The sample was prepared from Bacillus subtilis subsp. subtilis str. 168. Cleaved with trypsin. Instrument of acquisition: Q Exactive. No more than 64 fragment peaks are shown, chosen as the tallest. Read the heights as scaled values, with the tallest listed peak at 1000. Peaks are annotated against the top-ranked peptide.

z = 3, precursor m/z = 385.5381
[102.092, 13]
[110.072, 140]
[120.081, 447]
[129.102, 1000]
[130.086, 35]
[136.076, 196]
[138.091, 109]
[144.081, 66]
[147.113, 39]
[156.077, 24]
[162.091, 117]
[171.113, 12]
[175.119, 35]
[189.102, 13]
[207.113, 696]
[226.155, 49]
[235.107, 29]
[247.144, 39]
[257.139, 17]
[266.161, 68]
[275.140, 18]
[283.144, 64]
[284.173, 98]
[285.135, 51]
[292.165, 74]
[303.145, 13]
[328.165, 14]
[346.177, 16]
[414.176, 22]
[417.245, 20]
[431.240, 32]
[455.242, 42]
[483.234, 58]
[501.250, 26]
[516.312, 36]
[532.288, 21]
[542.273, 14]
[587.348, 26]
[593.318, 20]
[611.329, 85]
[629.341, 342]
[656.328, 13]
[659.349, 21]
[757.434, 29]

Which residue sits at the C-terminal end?
That is lysine (K).

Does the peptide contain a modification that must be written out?
The answer is no.

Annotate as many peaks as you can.
y1 +K 147.113
y2 +H 284.173
y3 +F 431.240
y4 +T 532.288
y5 +P 629.341
y6 +K 757.434
b2 +SF 235.107
y1-H2O 129.102
y1-NH3 130.086
y2-H2O 266.161
y5-H2O 611.329
a2 207.113
int. KP 226.155
int. FH-CO 257.139
int. FH 285.135
int. YK 292.165
int. PTF-H2O 328.165
int. PTF 346.177
int. PTFH 483.234
imm(H) 110.072
imm(F) 120.081
imm(Y) 136.076

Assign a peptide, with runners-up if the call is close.
SFYKPTFHK
How sure: 99%